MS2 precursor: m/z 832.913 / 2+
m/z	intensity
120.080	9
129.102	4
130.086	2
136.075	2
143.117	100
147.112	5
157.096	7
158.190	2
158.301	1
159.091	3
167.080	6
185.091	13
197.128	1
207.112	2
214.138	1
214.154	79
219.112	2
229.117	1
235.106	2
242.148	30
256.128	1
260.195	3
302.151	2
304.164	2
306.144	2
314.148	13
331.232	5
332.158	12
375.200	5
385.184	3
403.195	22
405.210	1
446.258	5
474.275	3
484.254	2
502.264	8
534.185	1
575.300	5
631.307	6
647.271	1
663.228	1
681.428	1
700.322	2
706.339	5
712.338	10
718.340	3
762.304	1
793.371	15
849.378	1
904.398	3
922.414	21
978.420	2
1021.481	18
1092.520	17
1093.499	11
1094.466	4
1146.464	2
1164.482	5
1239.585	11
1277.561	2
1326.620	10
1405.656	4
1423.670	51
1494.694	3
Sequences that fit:
#1 [Carbamidomethyl]-IAPSFAVESMEDALK (prob. 0.80)
Matched peaks: F immonium 120.080, y1-H2O 129.102, y1-NH3 130.086, a1 143.117, y1 147.112, int PS-CO 157.096, int PS-H2O 167.080, int PS 185.091, int SF-CO 207.112, a2 214.154, int FA 219.112, int VE 229.117, int SF 235.106, b2 242.148, int APS 256.128, y2 260.195, int SFA 306.144, int PSF-H2O 314.148, y3 331.232, int PSF 332.158, int APSF 403.195, int SFAV 405.210, y4 446.258, int PSFAV 502.264, y5 575.300, int PSFAVE 631.307, y6 706.339, y13 2+ 712.338, y7 793.371, y8-H2O 904.398, y8 922.414, y9 1021.481, y10 1092.520, y11 1239.585, y12 1326.620, y13-H2O 1405.656, y13 1423.670, y14 1494.694

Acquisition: Sample conditions: material: liver. Cleaved with trypsin. The experiment used HCD for fragmentation.